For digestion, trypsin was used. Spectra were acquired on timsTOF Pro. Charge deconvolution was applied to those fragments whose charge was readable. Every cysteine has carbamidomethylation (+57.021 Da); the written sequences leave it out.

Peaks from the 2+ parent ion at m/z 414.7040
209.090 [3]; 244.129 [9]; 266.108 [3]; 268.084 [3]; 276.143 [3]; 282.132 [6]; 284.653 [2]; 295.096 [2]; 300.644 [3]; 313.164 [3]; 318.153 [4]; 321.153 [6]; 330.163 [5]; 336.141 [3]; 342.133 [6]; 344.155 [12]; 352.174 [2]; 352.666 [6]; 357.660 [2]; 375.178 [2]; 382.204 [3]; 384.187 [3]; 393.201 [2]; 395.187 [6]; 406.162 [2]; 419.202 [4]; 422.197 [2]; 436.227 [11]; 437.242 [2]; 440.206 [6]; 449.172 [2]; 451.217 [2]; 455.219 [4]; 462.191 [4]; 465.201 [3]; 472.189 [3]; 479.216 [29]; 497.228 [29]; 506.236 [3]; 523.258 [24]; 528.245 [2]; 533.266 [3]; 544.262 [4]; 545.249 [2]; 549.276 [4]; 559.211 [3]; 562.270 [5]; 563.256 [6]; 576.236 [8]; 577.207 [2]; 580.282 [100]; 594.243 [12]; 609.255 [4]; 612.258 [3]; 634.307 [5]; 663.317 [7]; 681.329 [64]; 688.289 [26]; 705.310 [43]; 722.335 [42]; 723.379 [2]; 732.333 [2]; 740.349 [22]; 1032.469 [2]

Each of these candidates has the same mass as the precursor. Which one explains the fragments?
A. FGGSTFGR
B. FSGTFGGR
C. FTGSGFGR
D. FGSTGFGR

Selected: C, FTGSGFGR.

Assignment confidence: 0.90
Ion assignments: 282.13 = y6-NH3++ | 419.20 = y4-NH3+ | 436.23 = y4+ | 506.24 = y5-NH3+ | 523.26 = y5+ | 562.27 = y6-H2O+ | 563.26 = y6-NH3+ | 580.28 = y6+ | 663.32 = y7-H2O+ | 681.33 = y7+